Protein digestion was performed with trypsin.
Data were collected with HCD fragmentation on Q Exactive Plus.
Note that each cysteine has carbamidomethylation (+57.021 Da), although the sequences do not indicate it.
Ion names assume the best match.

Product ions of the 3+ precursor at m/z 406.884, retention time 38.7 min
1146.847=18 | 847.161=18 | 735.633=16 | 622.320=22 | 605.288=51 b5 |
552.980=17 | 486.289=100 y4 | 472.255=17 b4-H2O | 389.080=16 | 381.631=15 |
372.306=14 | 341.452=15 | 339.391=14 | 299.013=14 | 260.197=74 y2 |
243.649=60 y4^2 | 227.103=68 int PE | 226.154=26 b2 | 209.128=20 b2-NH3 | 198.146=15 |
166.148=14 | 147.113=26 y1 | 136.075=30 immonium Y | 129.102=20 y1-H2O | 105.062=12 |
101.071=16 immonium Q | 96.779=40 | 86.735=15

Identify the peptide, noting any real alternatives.
  KPYTDQPEIK 99%

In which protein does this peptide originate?
Uncharacterized zinc protease YmfH (ymfH, O31766, Bacillus subtilis), residues 225 to 234.

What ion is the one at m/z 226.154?
Peak at m/z 226.154, assigned b2: the first 2 residues (KP), charge 1+.

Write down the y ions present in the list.
y1, y2 and y4.

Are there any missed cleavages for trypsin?
Missed sites: 0.